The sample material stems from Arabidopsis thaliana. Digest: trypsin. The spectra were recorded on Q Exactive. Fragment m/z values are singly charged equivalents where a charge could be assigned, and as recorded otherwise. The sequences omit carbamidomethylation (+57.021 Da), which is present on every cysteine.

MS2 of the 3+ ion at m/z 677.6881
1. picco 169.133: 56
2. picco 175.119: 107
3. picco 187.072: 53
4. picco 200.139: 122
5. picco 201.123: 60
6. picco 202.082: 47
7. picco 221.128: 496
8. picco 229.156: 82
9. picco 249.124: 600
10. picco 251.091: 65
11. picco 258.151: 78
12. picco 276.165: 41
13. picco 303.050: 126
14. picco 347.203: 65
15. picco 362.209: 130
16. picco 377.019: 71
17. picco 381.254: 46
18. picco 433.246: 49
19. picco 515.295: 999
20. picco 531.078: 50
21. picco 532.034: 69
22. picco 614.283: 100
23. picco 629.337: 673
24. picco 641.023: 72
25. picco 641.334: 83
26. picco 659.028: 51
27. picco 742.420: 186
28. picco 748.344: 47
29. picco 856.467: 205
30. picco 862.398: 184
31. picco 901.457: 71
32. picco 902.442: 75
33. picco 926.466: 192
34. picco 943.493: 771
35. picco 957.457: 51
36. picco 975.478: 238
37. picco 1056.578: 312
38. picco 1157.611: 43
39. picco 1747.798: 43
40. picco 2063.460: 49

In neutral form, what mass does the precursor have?
2030.042 Da [(m/z − 1.00728) × 3].

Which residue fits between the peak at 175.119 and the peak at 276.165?
Delta = 101.046; match: threonine (T) (residue mass 101.048).

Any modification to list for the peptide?
The answer is no.

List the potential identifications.
1) TFLAGEENLLSNLNPAATR - 0.99

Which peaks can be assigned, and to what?
175.119 = y1 | 187.072 = int GE | 201.123 = int LS | 202.082 = int SN | 221.128 = a2 | 249.124 = b2 | 258.151 = y5++ | 276.165 = y2 | 347.203 = y3 | 362.209 = b3 | 433.246 = b4 | 515.295 = y5 | 629.337 = y6 | 742.420 = y7 | 748.344 = b7 | 856.467 = y8 | 862.398 = b8 | 926.466 = y9-NH3 | 943.493 = y9 | 957.457 = b9-H2O | 975.478 = b9 | 1056.578 = y10

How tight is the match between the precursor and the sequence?
-0.4 ppm, based on a calculated m/z of 677.6884.

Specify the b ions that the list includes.
b2, b3, b4, b7, b8 and b9.

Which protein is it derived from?
Vicilin-like seed storage protein At3g22640 (PAP85, Q9LUJ7), residues 419 to 437; number of other genes with the same peptide: 2.